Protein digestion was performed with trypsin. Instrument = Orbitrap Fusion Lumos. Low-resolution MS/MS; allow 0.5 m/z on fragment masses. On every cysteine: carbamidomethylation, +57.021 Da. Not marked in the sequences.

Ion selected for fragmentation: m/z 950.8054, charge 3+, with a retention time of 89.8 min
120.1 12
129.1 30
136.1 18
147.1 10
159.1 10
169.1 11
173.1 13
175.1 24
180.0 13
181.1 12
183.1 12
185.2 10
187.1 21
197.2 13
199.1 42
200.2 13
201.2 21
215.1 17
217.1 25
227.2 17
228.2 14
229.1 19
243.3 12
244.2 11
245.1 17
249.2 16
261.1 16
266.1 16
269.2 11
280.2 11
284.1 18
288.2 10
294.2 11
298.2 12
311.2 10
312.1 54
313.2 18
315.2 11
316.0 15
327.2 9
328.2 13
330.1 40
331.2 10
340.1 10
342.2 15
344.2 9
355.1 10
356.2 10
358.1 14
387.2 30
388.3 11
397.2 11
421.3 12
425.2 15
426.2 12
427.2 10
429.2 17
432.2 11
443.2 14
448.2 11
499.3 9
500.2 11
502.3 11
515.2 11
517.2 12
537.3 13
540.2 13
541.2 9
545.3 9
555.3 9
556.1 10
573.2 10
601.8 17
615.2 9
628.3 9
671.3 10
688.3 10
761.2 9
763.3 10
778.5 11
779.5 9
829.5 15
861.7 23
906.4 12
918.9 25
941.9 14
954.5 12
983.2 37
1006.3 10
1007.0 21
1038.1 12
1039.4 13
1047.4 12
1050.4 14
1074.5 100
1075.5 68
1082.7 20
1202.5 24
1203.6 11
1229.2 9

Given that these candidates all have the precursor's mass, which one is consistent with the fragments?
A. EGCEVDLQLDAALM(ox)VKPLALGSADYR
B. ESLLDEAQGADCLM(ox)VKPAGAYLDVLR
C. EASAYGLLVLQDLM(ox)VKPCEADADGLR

The answer is B.

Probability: 99%
Fragment matches: 136.1 (Imm-Y); 175.1 (y1+); 199.1 (b2-H2O+); 217.1 (b2+); 288.2 (y2+); 312.1 (b3-H2O+); 330.1 (b3+); 387.2 (y3+); 388.3 (y3+ 13C); 425.2 (b4-H2O+ or y7++); 443.2 (b4+); 502.3 (y4+); 540.2 (b5-H2O+); 778.5 (y6+); 861.7 (y15++); 906.4 (y8+); 918.9 (y16++); 954.5 (y17++); 983.2 (y18++); 1074.5 (y10+); 1075.5 (y10+ 13C); 1082.7 (y20++)